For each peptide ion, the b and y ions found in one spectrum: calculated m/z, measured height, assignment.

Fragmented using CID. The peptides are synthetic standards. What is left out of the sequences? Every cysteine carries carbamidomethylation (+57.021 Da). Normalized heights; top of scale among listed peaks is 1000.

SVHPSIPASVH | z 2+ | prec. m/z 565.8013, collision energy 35
255.145, 20 = y(2)
324.167, 370 = b(3)
342.177, 20 = y(3)
404.222, 50 = y(8) 2+
413.214, 20 = y(4)
438.732, 10 = b(9) 2+
472.751, 490 = y(9) 2+
488.267, 90 = b(10) 2+
508.251, 60 = b(5)
510.267, 170 = y(5)
522.285, 50 = y(10) 2+
621.336, 70 = b(6)
623.351, 10 = y(6)
710.383, 70 = y(7)
789.425, 70 = b(8)
807.436, 1000 = y(8)
876.457, 10 = b(9)
944.495, 40 = y(9)
975.526, 170 = b(10)

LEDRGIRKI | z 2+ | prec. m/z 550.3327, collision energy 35
243.134, 20 = b(2)
260.197, 20 = y(2)
371.756, 420 = y(6) 2+
420.738, 210 = b(7) 2+
429.269, 1000 = y(7) 2+
484.785, 730 = b(8) 2+
493.791, 500 = y(8) 2+
514.262, 40 = b(4)
529.382, 20 = y(4)
571.283, 10 = b(5)
586.404, 70 = y(5)
684.367, 20 = b(6)
840.469, 30 = b(7)

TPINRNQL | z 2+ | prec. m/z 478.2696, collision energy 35
199.108, 100 = b(2)
260.160, 20 = y(2)
312.192, 140 = b(3)
348.693, 80 = b(6) 2+
374.203, 30 = y(3)
379.219, 170 = y(6) 2+
412.722, 580 = b(7) 2+
426.235, 40 = b(4)
427.746, 1000 = y(7) 2+
530.305, 100 = y(4)
582.336, 70 = b(5)
644.347, 620 = y(5)
696.379, 80 = b(6)
757.432, 360 = y(6)
824.437, 30 = b(7)
854.484, 40 = y(7)

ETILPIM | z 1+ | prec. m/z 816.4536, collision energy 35
263.142, 20 = y(2)
344.182, 60 = b(3)
360.195, 1000 = y(3)
457.266, 110 = b(4)
473.279, 150 = y(4)
554.318, 40 = b(5)
586.363, 30 = y(5)
667.403, 220 = b(6)

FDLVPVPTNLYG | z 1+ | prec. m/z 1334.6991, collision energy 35
572.308, 60 = b(5)
664.330, 510 = y(6)
671.376, 20 = b(6)
763.398, 10 = y(7)
768.429, 20 = b(7)
860.451, 1000 = y(8)
869.477, 30 = b(8)
959.520, 70 = y(9)
983.520, 30 = b(9)
1072.604, 20 = y(10)
1096.604, 140 = b(10)
1259.667, 220 = b(11)

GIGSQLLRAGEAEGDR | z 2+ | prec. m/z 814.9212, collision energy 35
290.146, 10 = y(2)
347.167, 290 = y(3)
443.225, 20 = b(5)
476.210, 50 = y(4)
480.728, 10 = y(9) 2+
537.270, 40 = y(10) 2+
541.801, 10 = b(11) 2+
547.247, 550 = y(5)
556.309, 30 = b(6)
593.812, 50 = y(11) 2+
641.841, 40 = b(13) 2+
657.842, 60 = y(12) 2+
669.393, 50 = b(7)
676.290, 50 = y(6)
701.358, 50 = y(13) 2+
727.865, 30 = b(15) 2+
729.868, 130 = y(14) 2+
733.311, 240 = y(7)
786.410, 120 = y(15) 2+
804.348, 270 = y(8)
825.494, 140 = b(8)
896.531, 70 = b(9)
953.553, 70 = b(10)
960.449, 20 = y(9)
1073.533, 10 = y(10)
1082.595, 720 = b(11)
1153.632, 100 = b(12)
1282.675, 640 = b(13)
1339.696, 40 = b(14)
1454.723, 1000 = b(15)

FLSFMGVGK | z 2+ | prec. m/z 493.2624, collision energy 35
204.134, 30 = y(2)
261.160, 280 = b(2)
348.192, 40 = b(3)
360.224, 40 = y(4)
626.301, 10 = b(5)
638.333, 70 = y(6)
725.365, 1000 = y(7)
782.391, 30 = b(7)
838.449, 30 = y(8)
839.412, 10 = b(8)

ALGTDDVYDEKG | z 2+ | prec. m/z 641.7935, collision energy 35
185.128, 40 = b(2)
204.134, 40 = y(2)
242.150, 40 = b(3)
333.177, 150 = y(3)
343.198, 60 = b(4)
355.671, 40 = y(6) 2+
413.185, 20 = y(7) 2+
448.204, 250 = y(4)
458.225, 100 = b(5)
521.222, 40 = y(9) 2+
549.733, 310 = y(10) 2+
573.251, 60 = b(6)
604.278, 140 = b(11) 2+
606.275, 210 = y(11) 2+
611.267, 510 = y(5)
672.320, 120 = b(7)
710.336, 140 = y(6)
825.362, 190 = y(7)
835.383, 130 = b(8)
940.389, 300 = y(8)
950.410, 190 = b(9)
1041.437, 120 = y(9)
1079.453, 150 = b(10)
1098.459, 1000 = y(10)

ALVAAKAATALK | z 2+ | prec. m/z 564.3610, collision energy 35
185.128, 110 = b(2)
260.197, 40 = y(2)
284.197, 150 = b(3)
313.205, 40 = b(7) 2+
331.234, 30 = y(3)
351.729, 40 = y(7) 2+
355.234, 90 = b(4)
387.248, 60 = y(8) 2+
399.248, 40 = b(9) 2+
422.766, 360 = y(9) 2+
426.271, 120 = b(5)
432.282, 120 = y(4)
434.766, 20 = b(10) 2+
472.300, 1000 = y(10) 2+
491.308, 60 = b(11) 2+
503.319, 110 = y(5)
528.842, 140 = y(11) 2+
554.366, 100 = b(6)
574.356, 270 = y(6)
625.403, 60 = b(7)
696.440, 60 = b(8)
702.451, 340 = y(7)
773.488, 380 = y(8)
797.488, 60 = b(9)
844.525, 450 = y(9)
868.525, 100 = b(10)
943.594, 200 = y(10)
981.609, 130 = b(11)

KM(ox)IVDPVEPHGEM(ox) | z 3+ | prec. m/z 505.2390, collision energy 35
166.053, 40 = y(1)
293.618, 90 = y(5) 2+
302.162, 10 = b(5) 2+
350.689, 340 = b(6) 2+
352.117, 20 = y(3)
358.139, 160 = y(6) 2+
389.222, 20 = b(3)
400.223, 510 = b(7) 2+
407.674, 20 = y(7) 2+
456.200, 240 = y(8) 2+
464.744, 500 = b(8) 2+
488.290, 110 = b(4)
489.176, 80 = y(4)
513.714, 20 = y(9) 2+
563.248, 20 = y(10) 2+
581.800, 20 = b(10) 2+
586.229, 470 = y(5)
603.317, 260 = b(5)
610.311, 50 = b(11) 2+
619.790, 20 = y(11) 2+
674.832, 250 = b(12) 2+
693.307, 160 = y(12) 2+
700.370, 410 = b(6)
715.272, 1000 = y(6)
799.438, 150 = b(7)
814.340, 30 = y(7)
928.481, 40 = b(8)